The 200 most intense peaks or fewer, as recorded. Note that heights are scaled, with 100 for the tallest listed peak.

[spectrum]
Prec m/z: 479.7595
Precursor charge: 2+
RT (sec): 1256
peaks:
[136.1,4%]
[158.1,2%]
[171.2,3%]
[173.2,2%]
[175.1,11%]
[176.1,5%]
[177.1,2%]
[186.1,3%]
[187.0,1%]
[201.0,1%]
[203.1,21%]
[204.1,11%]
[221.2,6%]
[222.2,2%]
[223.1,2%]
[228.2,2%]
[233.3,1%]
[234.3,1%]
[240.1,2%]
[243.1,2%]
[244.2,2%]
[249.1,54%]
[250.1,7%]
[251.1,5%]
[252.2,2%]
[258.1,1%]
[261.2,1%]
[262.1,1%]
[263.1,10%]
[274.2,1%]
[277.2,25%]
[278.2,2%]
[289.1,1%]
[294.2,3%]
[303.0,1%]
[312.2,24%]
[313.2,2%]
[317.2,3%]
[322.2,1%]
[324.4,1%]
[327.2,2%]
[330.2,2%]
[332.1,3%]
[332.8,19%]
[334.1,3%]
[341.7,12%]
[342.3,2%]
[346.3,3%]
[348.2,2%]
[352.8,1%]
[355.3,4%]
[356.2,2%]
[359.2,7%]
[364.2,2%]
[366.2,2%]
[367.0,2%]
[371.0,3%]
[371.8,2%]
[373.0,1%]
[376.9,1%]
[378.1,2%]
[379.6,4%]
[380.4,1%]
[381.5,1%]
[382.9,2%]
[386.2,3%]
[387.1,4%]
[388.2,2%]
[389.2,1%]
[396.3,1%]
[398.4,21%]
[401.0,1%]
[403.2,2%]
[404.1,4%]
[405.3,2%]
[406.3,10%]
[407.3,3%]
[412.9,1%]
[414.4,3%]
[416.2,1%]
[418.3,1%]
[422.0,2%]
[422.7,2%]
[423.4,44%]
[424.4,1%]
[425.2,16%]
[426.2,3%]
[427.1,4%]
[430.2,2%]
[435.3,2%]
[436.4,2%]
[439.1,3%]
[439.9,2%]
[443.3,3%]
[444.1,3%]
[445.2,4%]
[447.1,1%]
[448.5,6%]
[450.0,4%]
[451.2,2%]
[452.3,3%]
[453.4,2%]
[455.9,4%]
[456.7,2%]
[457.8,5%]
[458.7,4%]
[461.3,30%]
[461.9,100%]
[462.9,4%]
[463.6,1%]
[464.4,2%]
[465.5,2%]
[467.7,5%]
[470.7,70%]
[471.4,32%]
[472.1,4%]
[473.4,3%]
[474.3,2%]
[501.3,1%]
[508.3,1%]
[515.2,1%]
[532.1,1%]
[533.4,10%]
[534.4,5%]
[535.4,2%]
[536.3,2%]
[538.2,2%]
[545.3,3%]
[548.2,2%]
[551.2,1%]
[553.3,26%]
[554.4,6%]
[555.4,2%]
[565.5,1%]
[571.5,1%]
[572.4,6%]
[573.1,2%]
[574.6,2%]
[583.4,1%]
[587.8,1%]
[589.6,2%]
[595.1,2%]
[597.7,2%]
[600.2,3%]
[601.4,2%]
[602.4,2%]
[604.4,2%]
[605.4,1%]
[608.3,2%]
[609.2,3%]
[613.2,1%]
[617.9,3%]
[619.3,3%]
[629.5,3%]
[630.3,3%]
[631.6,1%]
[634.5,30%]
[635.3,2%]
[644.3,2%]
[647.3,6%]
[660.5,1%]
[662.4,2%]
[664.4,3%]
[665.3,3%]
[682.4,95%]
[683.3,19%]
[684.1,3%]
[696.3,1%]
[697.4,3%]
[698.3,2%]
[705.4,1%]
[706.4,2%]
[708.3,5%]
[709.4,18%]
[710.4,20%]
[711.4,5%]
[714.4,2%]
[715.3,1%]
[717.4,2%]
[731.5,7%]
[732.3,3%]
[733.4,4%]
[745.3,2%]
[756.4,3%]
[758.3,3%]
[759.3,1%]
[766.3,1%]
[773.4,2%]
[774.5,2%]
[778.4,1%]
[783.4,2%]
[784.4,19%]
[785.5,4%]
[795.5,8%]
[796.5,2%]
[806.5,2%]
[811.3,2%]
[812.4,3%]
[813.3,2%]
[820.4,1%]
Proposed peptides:
1. YLEQIHR, probability 99%
Chemical formula: C43H67N13O12 | Monoisotopic mass: 957.5032 Da | Explained intensity: 39% | Cleavages seen: 6 of 6 | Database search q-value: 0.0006 | Neutral mass: 957.504 Da | Specificity: one end was not made by the enzyme | Residues the ladder does not order: none
Marked peaks: y1-NH3 158.1, y1 175.1, a2 249.1, b2 277.2, y2-H2O 294.2, y2 312.2, y5-H2O(2+) 332.8, y5(2+) 341.7, y6(2+) 398.4, b3 406.3, y3 425.2, y3 M+1 426.2, prec-H2O(2+) 470.7, y4 553.3, y4 M+1 554.4, b5-NH3 630.3, b5 647.3, y5-H2O 664.4, y5 682.4, y5 M+1 683.3, b6 784.4, b6 M+1 785.5, y6 795.5, y6 M+1 796.5

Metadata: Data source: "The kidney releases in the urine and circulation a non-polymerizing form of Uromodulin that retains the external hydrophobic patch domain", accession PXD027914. The sample was taken from Homo sapiens. Recorded for this sample: method: Orbitrap Fusion Lumos, trypsin digest, CID. The protease used was trypsin. Ions fragmented via CID. The fragment scans are low resolution (about ±0.5 m/z).